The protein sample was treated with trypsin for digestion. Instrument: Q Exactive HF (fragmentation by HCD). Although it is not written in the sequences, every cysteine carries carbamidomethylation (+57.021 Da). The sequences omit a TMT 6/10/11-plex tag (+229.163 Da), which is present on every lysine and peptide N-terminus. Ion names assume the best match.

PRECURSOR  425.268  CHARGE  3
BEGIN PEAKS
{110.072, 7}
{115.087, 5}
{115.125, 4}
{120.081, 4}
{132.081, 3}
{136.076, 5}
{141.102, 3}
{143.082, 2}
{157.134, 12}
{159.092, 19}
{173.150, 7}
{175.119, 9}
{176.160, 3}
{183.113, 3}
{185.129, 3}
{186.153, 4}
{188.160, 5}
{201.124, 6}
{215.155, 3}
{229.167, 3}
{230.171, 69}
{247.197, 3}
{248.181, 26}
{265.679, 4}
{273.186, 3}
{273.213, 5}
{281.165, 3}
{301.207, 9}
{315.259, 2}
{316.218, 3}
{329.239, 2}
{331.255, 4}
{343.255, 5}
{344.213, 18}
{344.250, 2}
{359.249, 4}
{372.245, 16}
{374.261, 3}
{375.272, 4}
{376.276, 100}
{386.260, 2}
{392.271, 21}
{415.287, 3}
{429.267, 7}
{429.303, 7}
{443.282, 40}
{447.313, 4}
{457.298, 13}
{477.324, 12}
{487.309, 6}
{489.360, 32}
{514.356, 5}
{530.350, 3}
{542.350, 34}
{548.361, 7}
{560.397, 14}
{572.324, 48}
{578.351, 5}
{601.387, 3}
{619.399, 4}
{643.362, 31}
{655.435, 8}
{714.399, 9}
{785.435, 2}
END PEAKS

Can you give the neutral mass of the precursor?
1272.782 Da, where the mass equals 3 times (m/z − 1.00728).

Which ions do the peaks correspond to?
ion	m/z
y1	376.28
intact tag	230.17
b3	572.32
y2	489.36
b4	643.36
b1	344.21
y3	560.40
b2	457.30
b5	714.40
a2	429.30
y1-NH3	359.25
y4++	316.22
b6	785.44

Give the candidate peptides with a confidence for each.
1) NIDAAALK | 0.99

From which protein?
CobW C-terminal domain-containing protein (EMIHUDRAFT_465373, R1BIX8), residues 346 to 353 (not unique: other genes encoding it, 1).

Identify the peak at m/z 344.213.
The peak at m/z 344.213 is the ion b1, which here means the first residue (N), charge 1+.

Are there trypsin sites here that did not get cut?
No, none.